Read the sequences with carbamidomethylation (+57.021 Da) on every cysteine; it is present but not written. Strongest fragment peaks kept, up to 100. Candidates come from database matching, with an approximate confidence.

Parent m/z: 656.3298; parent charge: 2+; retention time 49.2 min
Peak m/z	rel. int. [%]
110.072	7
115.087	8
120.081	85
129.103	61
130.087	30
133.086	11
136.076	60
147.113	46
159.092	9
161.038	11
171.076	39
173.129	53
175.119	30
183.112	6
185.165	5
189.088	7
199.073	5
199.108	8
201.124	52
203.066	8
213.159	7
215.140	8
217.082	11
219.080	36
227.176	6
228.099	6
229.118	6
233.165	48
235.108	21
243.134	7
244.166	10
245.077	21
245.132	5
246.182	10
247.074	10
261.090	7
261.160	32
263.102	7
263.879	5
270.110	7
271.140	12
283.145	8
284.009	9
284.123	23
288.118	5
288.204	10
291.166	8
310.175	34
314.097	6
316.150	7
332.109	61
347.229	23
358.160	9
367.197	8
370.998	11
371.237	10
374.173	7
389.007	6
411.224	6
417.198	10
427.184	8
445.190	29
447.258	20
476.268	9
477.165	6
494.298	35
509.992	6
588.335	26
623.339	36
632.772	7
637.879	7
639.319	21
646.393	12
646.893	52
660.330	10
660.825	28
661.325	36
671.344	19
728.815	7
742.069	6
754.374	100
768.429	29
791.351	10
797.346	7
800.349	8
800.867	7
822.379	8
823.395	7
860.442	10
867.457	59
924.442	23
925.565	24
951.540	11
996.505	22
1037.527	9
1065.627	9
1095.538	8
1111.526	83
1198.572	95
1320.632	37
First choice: ISDELMEFSLK, confident
Elemental formula: C58H94N12O20S
Precursor error: +1.7 ppm
Explained intensity: 46%
From protein: M-phase inducer phosphatase 3 (CDC25C, P30307)
Residues: 190-200
Species: Homo sapiens
Neutral mass: 1310.645 Da
Residues the ladder does not order: S9-L10
Ion assignments: 120.081 imm F, 129.103 y1-H2O, 130.087 y1-NH3, 147.113 y1, 173.129 a2, 183.112 b2-H2O, 201.124 b2, 314.097 internal SDE-H2O, 316.150 b3, 332.109 internal SDE, 347.229 y3, 358.160 internal DEL, 374.173 internal ELM, 417.198 a4, 427.184 b4-H2O, 445.190 b4, 494.298 y4, 623.339 y5, 754.374 y6, 800.349 b7-H2O, 867.457 y7, 996.505 y8, 1111.526 y9, 1198.572 y10

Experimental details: The sample was prepared from Homo sapiens. Fragment ions were generated by HCD.